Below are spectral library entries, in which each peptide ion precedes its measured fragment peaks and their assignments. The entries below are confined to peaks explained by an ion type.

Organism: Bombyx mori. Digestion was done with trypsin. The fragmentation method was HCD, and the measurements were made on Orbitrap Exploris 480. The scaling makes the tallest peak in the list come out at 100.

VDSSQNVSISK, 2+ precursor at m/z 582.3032
129.102 94 y1-H2O
130.087 34 y1-NH3
147.114 61 y1
187.108 64 a2
215.103 100 b2
216.135 12 y2-H2O
234.146 67 y2
284.127 15 b3-H2O
347.229 15 y3
434.256 79 y4
533.337 20 y5
573.285 12 parent-H2O++
647.373 52 y6
758.410 20 y7-NH3
775.434 25 y7
862.459 26 y8
949.505 54 y9
1064.530 49 y10
Confidence in the match: 0.90

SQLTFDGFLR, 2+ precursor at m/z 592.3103
158.092 6 y1-NH3
175.119 35 y1
187.145 4 internal LT-CO
188.104 6 a2
197.129 4 internal LT-H2O
198.088 4 b2-H2O
199.072 17 b2-NH3
205.098 3 internal GF
215.139 6 internal LT
216.098 100 b2
271.178 5 y2-NH3
288.204 3 y2
312.157 3 b3-NH3
320.125 4 internal FDG
329.182 9 b3
435.273 15 y3
492.294 50 y4
607.320 20 y5
754.390 36 y6
837.425 2 y7-H2O
838.415 3 y7-NH3
855.437 67 y7
951.497 5 y8-NH3
968.521 66 y8
1079.547 6 y9-NH3
Confidence in the match: 0.99

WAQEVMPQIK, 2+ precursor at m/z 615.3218
129.102 17 y1-H2O
130.086 12 y1-NH3
147.113 24 y1
159.092 82 imm(W)
198.124 3 internal PQ-CO
200.103 8 internal AQ
201.124 4 internal EV-CO
226.119 31 internal PQ
229.118 3 internal EV
230.130 26 a2
258.122 14 b2
260.197 12 y2
329.145 5 internal AQE
339.205 15 internal PQI
369.155 5 b3-NH3
371.229 4 y3-NH3
386.183 8 b3
388.257 3 y3
428.215 3 internal AQEV
477.758 14 y8-H2O++
485.309 100 y4
488.218 3 internal QEVM
498.199 4 b4-NH3
515.227 4 b4
597.264 4 b5-NH3
606.809 6 parent-NH3++
715.419 19 y6
826.445 6 y7-H2O
844.462 27 y7
954.503 3 y8-H2O
955.497 15 y8-NH3
972.520 16 y8
1043.558 21 y9
Confidence in the match: 0.99